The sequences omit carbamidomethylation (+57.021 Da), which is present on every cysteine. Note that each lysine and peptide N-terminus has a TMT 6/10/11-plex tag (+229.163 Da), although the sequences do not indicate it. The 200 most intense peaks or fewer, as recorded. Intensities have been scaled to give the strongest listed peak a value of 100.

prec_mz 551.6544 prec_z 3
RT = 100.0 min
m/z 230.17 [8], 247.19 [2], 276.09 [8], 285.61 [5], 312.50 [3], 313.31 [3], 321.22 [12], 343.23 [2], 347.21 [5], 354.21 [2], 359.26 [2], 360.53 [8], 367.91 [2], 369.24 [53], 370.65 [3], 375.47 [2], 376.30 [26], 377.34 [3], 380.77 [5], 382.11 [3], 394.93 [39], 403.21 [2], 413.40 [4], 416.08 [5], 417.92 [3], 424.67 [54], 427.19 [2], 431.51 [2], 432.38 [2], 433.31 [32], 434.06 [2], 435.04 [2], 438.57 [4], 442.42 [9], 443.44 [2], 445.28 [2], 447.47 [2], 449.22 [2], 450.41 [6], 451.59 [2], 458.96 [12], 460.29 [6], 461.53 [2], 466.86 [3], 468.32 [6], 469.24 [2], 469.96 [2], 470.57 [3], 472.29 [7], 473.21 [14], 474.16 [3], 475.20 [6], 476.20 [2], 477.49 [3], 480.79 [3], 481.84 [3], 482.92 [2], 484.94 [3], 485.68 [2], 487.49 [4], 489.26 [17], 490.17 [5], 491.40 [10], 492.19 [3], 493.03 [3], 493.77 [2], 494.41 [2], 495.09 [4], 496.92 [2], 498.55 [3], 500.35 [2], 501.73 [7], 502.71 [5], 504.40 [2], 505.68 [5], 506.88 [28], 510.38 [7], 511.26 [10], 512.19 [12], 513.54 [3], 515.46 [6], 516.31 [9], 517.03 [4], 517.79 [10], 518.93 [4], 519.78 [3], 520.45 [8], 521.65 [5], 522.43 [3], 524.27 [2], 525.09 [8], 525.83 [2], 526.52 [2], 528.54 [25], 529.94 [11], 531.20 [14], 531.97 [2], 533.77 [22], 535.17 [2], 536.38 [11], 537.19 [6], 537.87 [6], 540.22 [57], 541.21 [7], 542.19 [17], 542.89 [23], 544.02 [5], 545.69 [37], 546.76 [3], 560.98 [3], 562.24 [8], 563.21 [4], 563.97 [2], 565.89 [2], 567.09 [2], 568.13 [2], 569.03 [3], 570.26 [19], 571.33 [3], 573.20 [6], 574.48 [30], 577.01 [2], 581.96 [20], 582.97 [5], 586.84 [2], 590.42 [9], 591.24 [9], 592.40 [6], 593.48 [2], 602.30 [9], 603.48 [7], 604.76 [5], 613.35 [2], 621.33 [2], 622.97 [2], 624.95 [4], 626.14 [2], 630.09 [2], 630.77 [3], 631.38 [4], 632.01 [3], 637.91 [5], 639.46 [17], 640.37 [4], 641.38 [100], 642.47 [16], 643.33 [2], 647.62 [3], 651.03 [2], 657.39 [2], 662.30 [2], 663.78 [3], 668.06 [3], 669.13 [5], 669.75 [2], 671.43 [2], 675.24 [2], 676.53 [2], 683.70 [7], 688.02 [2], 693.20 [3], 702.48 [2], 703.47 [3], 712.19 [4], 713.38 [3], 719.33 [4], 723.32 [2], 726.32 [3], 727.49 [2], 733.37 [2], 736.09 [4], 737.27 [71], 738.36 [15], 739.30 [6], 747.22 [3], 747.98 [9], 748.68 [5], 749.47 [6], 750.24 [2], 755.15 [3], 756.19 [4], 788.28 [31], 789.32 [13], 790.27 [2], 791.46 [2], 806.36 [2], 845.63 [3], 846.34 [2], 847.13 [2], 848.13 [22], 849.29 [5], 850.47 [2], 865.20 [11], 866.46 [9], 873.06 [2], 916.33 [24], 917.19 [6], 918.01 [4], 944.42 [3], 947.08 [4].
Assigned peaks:
376.30 y1
491.40 y2
574.48 y3
737.27 y4
369.24 y4++
865.20 y5
433.31 y5++
506.88 y6++
570.26 b3
641.38 b4
788.28 b5
394.93 b5++
916.33 b6
458.96 b6++
540.22 b7++
581.96 b8++
639.46 b9++
473.21 y2-H2O
531.20 b7-H2O++
542.19 y7++ or a3
545.69 parent-H2O+++
377.34 y1 iso1
571.33 b3 iso1
642.47 b4 iso1
738.36 y4 iso1
789.32 b5 iso1
917.19 b6 iso1
Matches:
* LVQAFQYT(-h2o)DK (tentative, 55%)
* LVQAFQYTD(-h2o)K (speculative, 30%)
Protein match: Peroxiredoxin-4 (PRDX4, Q13162)
Location: 231-240
Observed mass: 1651.941 Da

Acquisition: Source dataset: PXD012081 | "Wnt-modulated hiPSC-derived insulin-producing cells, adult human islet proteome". Sample source (organism): Homo sapiens. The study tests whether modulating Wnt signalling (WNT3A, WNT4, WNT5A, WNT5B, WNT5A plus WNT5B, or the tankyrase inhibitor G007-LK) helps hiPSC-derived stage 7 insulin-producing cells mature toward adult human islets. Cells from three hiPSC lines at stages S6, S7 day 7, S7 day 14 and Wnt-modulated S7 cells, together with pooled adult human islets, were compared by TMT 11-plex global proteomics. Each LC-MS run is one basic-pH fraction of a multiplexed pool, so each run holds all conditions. Sample conditions: run type: fraction series; material: hiPSC-derived pancreatic endocrine cells and adult pancreatic islets (mixed in TMT pool); extract: basic pH reversed-phase peptide fraction. The peptides come from proteins digested with trypsin. Which instrument and fragmentation? Orbitrap Fusion and CID. Expect fragment mass errors of up to 0.5 m/z.